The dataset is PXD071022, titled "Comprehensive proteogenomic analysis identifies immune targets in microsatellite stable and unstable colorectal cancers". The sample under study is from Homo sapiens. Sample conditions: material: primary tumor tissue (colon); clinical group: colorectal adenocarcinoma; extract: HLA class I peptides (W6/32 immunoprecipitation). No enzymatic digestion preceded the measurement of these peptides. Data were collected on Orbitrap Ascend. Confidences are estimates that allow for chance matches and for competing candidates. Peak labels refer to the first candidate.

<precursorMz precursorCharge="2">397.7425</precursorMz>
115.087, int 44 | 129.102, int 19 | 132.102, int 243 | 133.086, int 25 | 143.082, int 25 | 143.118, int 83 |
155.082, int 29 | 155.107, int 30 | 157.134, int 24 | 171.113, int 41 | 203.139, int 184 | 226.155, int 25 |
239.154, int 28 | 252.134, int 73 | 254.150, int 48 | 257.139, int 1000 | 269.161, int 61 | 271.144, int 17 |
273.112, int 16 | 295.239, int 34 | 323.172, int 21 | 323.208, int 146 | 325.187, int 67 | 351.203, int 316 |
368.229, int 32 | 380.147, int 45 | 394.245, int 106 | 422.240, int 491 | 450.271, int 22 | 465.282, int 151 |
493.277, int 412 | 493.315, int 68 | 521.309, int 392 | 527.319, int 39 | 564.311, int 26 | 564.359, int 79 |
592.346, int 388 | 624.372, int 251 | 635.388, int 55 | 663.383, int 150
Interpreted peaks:
115.087: int AA-CO
132.102: y1
143.082: int AA
143.118: a2
155.082: int PG
171.113: b2
203.139: y2
252.134: int PPG
254.150: int PGV
323.172: int APPG
325.187: int PGVA
351.203: int PPGV
394.245: a5
422.240: b5
493.277: int PPGVAA
493.315: a6
521.309: b6
527.319: y6
592.346: b7
624.372: y7
635.388: a8
663.383: b8
Top hit: VAPPGVAAL, probability 0.99
Modifications: none
Molecular formula: C37H63N9O10
Monoisotopic mass: 793.4698 Da
Error: +0.8 ppm
Bond coverage: 6 of 8
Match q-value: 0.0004
Organism: Homo sapiens
Stretches of unproven order: V1-A2, P4-G5